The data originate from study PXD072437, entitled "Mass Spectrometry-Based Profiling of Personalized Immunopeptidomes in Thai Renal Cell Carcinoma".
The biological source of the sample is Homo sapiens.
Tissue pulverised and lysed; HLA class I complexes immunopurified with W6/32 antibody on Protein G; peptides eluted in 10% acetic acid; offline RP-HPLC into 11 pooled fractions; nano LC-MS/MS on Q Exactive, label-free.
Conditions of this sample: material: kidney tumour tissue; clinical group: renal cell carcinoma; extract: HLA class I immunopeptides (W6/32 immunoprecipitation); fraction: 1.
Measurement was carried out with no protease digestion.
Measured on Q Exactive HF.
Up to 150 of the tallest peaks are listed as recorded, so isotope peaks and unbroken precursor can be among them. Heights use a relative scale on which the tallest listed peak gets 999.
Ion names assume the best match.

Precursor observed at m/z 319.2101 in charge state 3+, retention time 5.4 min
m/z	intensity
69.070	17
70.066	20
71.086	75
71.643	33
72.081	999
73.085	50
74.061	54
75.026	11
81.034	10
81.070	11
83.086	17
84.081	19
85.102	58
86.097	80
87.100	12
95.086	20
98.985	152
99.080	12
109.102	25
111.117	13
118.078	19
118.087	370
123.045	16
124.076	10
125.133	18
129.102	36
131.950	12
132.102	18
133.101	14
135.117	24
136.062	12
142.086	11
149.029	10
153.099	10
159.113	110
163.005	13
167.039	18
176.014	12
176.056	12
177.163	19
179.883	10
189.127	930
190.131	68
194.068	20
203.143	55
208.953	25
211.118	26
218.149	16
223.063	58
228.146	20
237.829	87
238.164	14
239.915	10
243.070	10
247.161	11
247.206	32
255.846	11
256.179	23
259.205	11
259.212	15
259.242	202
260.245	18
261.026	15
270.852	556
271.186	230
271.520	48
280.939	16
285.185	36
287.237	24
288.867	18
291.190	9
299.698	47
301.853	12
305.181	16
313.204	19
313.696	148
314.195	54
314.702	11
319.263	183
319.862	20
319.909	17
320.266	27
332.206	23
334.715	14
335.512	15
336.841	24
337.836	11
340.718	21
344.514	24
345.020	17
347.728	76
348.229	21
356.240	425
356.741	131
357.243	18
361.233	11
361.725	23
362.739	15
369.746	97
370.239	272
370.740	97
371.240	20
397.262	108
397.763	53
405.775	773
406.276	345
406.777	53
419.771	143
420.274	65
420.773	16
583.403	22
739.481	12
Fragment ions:
mz,ion
72.081,imm(V)
73.085,imm(V) isotope
84.081,imm(K-17)
86.097,imm(L/I)
87.100,imm(L/I) isotope
118.087,y1
211.118,b2-17
228.146,b2
285.185,b5(2+)
305.181,b6-17(2+)
313.204,p-18(3+)
313.696,b6(2+)
314.195,b6(2+) isotope
356.240,b3
357.243,b3 isotope
361.233,b7-18(2+)
361.725,b7-17(2+)
370.239,b7(2+)
370.740,b7(2+) isotope
371.240,b7(2+) 2nd isotope
419.771,b8(2+)
420.274,b8(2+) isotope
420.773,b8(2+) 2nd isotope
Ranking:
1) ARKGRGLVV - high
Modified residues: none | Monoisotopic mass: 954.6087 Da | Error: -0.2 ppm | Intensity explained: 34% | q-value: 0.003 | Species: Homo sapiens | Measured neutral mass: 954.608 Da